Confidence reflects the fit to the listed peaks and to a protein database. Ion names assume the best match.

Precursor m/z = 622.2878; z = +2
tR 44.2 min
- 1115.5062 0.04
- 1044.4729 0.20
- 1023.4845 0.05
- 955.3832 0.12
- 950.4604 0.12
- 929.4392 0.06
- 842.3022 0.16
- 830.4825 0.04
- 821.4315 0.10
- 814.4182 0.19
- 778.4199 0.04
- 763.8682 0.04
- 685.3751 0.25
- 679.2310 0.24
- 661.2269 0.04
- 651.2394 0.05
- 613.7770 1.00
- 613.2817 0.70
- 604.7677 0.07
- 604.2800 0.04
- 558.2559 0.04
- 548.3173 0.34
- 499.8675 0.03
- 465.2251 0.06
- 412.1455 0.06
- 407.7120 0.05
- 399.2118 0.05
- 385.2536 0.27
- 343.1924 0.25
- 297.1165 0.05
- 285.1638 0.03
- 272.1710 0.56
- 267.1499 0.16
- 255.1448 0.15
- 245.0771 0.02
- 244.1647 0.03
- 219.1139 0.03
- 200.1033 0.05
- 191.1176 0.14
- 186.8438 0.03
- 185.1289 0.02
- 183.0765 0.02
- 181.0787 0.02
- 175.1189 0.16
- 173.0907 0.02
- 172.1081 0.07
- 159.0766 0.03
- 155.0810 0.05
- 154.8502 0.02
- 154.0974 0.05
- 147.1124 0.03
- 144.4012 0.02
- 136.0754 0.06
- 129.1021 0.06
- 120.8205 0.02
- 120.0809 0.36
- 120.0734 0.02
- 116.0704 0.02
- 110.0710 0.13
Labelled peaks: 175.1189 is y1; 272.1710 is y2; 385.2536 is y3; 548.3173 is y4; 685.3751 is y5; 343.1924 is y5(2+); 814.4182 is y6; 407.7120 is y6(2+); 929.4392 is y7; 465.2251 is y7(2+); 1044.4729 is y8; 1115.5062 is y9; 558.2559 is y9(2+); 200.1033 is b2; 255.1448 is y2-NH3; 183.0765 is b2-NH3; 297.1165 is b3-H2O; 412.1455 is b4-H2O; 679.2310 is b6-NH3; 955.3832 is b8-NH3; 172.1081 is a2; 613.2817 is p-H2O(2+); 613.7770 is p-NH3(2+); 245.0771 is int. DE; 110.0710 is immonium H; 136.0754 is immonium Y
Call: QADDEHYIPR, near certain, 99%
PTMs: none; Chemical formula: C53H78N16O19; Precursor error: -1.5 ppm; Share of listed intensity explained: 72%; Bond coverage: 9 of 9

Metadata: Sample from Homo sapiens. Dissociation method: HCD.